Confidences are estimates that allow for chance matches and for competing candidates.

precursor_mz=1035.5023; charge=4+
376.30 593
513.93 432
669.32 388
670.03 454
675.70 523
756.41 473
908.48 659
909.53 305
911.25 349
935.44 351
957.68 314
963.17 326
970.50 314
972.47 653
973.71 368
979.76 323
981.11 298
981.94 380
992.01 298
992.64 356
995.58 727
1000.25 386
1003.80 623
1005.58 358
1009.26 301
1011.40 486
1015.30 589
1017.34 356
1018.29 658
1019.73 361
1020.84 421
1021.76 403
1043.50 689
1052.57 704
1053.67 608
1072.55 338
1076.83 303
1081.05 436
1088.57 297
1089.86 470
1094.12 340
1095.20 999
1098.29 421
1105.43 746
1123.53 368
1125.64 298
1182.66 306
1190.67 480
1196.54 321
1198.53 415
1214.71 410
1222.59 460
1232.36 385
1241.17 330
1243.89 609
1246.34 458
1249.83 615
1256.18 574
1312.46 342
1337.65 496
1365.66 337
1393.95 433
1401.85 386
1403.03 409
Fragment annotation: y1 at 376.30; b5 at 756.41; y6 at 908.48; y6 iso1 at 909.53; b7 at 972.47; b15++ at 981.11; y18++ at 981.94; y7 at 995.58; b8 at 1043.50; y8 at 1052.57; b17++ at 1088.57; y22++ at 1182.66; b9 at 1190.67; y10 at 1222.59; b10 at 1337.65; y25++ at 1401.85
Candidates, best first:
#1 [+229.1629]-GLNELDTAFM[+15.9949]YC[+57.0215]DGQSESILGSLGLGLGSGDC[+57.0215]TVK[+229.1629] (prob. 0.90)
Modified residues: a TMT 6/10/11-plex tag on the N-terminus, oxidation on M10, carbamidomethylation on C12, carbamidomethylation on C32 and a TMT 6/10/11-plex tag on K35
Molecular formula: C170[13C]8H286N42[15N]2O62S3
Calculated mass: 4137.9950 Da
Error: -3.6 ppm
Explained intensity: 28%
Protein: Aflatoxin B1 aldehyde reductase member 2 (Akr7a2, Q8CG45)
Organism: Rattus norvegicus
Order taken from the database: G1-L5, D6-T7, Y11-D13, G14-Q15, S16-E17, S18-L25, G26-L27, G30-V34

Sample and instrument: organism=Rattus norvegicus. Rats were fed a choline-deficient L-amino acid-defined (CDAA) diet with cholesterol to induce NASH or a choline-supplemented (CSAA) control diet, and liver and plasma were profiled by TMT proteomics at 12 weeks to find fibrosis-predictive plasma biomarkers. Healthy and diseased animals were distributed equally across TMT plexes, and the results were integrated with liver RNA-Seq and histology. Conditions of this sample: strain: Han Wistar (RjHan:WI); time: 12 weeks on diet; diet: CDAA and CSAA animals mixed in one TMT plex. The protease here was trypsin. How were the spectra acquired? On Orbitrap Fusion Lumos, using CID. Fragment tolerance: 0.5 m/z.